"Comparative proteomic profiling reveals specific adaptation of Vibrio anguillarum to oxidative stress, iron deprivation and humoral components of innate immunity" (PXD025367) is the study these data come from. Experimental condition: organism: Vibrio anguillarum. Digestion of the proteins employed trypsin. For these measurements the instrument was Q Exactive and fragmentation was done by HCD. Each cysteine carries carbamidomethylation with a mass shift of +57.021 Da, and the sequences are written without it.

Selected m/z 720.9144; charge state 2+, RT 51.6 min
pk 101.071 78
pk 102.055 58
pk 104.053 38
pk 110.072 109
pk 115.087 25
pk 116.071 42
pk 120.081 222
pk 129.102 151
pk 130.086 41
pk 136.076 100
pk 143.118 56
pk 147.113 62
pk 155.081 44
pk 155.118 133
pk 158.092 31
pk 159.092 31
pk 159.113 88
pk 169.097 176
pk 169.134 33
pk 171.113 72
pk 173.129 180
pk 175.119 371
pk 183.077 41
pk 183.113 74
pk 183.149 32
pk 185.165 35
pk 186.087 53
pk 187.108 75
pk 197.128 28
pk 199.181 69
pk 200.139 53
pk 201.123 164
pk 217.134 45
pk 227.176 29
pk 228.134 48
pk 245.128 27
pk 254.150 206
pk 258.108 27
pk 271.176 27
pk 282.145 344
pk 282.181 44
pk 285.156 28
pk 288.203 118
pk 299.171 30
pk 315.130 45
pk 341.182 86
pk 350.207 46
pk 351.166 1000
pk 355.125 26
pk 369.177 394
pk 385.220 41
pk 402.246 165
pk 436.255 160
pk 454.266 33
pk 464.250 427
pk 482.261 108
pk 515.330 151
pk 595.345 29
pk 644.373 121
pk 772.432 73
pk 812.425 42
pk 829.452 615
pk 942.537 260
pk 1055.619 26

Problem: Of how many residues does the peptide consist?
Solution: Peptide length = 13 residues.

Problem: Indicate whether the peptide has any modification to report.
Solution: None.

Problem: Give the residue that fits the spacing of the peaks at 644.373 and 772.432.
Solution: Taking the difference yields 128.059, in agreement with glutamine (Q), residue mass 128.059.

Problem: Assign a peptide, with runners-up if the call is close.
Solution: QAVSLLGQEINIR
Confidence: very strong

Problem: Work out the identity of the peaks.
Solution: 101.071 is a1 | 102.055 is imm E | 143.118 is int. AV-CO | 158.092 is y1-NH3 | 159.113 is int. VS-CO | 169.097 is int. VS-H2O | 171.113 is int. AV | 173.129 is int. SL-CO | 175.119 is y1 | 183.077 is b2-NH3 | 183.113 is int. SL-H2O | 186.087 is int. GQ | 187.108 is int. VS | 199.181 is int. LL-CO | 200.139 is int. IN-CO | 201.123 is int. SL | 227.176 is int. LL | 228.134 is int. IN | 258.108 is int. QE | 271.176 is a3 | 282.145 is b3-NH3 | 288.203 is y2 | 299.171 is b3 | 315.130 is int. GQE | 369.177 is b4-NH3 | 385.220 is y3-NH3 | 402.246 is y3 | 482.261 is b5-NH3 | 515.330 is y4 | 595.345 is b6-NH3 | 644.373 is y5 | 772.432 is y6 | 812.425 is y7-NH3 | 829.452 is y7 | 942.537 is y8 | 1055.619 is y9